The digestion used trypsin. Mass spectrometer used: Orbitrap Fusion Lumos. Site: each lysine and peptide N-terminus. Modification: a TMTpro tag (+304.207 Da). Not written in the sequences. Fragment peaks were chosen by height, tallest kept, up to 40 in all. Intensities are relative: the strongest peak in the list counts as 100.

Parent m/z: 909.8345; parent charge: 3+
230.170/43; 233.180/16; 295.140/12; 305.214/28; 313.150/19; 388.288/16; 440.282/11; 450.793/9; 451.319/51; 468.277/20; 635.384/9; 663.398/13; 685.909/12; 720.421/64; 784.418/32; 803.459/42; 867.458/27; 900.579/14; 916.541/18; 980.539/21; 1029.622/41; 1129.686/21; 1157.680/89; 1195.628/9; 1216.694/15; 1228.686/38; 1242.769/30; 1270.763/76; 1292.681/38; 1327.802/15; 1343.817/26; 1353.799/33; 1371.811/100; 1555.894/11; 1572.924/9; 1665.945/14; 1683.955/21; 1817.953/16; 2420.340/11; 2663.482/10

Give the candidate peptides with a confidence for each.
#1 YKEQLTPSQLM(ox)GM(ox)EK (very strong, 99%)

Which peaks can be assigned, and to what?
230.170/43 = unassigned; 233.180/16 = unassigned; 295.140/12 = int. PSQ-H2O; 305.214/28 = tag ion; 313.150/19 = int. PSQ; 388.288/16 = unassigned; 440.282/11 = a1; 450.793/9 = b2^2; 451.319/51 = y1; 468.277/20 = b1; 635.384/9 = unassigned; 663.398/13 = y3-CH4SO; 685.909/12 = unassigned; 720.421/64 = y4-CH4SO; 784.418/32 = y4; 803.459/42 = unassigned; 867.458/27 = y5-CH4SO; 900.579/14 = b2; 916.541/18 = unassigned; 980.539/21 = y6-CH4SO; 1029.622/41 = b3; 1129.686/21 = a4; 1157.680/89 = b4; 1195.628/9 = y8-CH4SO; 1216.694/15 = unassigned; 1228.686/38 = unassigned; 1242.769/30 = a5; 1270.763/76 = b5; 1292.681/38 = y9-CH4SO; 1327.802/15 = unassigned; 1343.817/26 = a6; 1353.799/33 = b6-H2O; 1371.811/100 = b6; 1555.894/11 = b8; 1572.924/9 = unassigned; 1665.945/14 = b9-H2O; 1683.955/21 = b9; 1817.953/16 = unassigned; 2420.340/11 = unassigned; 2663.482/10 = unassigned

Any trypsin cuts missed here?
After K2; 1 in total.

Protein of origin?
Transcription factor A, mitochondrial (Tfam, P40630), residues 116 to 130.

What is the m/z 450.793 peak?
m/z 450.793 is identified as b2^2, representing the first 2 residues (YK), charge 2+.